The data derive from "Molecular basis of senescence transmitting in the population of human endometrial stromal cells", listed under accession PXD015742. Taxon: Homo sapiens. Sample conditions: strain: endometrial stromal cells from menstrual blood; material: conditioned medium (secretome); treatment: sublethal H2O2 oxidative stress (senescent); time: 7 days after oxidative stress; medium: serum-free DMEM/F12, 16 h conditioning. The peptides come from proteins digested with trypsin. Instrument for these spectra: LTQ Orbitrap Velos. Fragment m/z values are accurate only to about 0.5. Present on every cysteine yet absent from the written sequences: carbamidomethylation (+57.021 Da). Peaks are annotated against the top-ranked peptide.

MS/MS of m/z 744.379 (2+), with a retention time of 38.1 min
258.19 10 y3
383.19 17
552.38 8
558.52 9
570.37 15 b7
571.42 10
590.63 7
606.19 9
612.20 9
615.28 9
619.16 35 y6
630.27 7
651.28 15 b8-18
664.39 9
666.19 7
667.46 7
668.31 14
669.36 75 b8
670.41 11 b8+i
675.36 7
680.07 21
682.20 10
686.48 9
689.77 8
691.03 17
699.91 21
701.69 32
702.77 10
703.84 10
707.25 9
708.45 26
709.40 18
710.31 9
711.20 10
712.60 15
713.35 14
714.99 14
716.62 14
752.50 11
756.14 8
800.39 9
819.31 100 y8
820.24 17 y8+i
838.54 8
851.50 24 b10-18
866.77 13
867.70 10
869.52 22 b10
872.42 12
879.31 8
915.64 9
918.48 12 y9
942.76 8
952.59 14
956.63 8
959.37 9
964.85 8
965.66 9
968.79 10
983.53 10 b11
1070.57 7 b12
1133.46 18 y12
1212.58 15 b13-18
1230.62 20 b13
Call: AALVSGAVSINSCPAA
Estimated confidence: 99%
Other candidates: none
Mods: only the fixed ones
Formula: C62H106N18O22S
Calculated monoisotopic mass: 1486.7450 Da
Share of listed intensity explained: 42%
Cleavages seen: 7 of 15
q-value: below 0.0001
From protein: Laminin subunit alpha-4 (LAMA4, Q16363)
Protein positions: 1808-1823
Measured neutral mass: 1486.743 Da
Order not shown by the fragments: A1-V4, S5-A7, S9-I10, P14-A16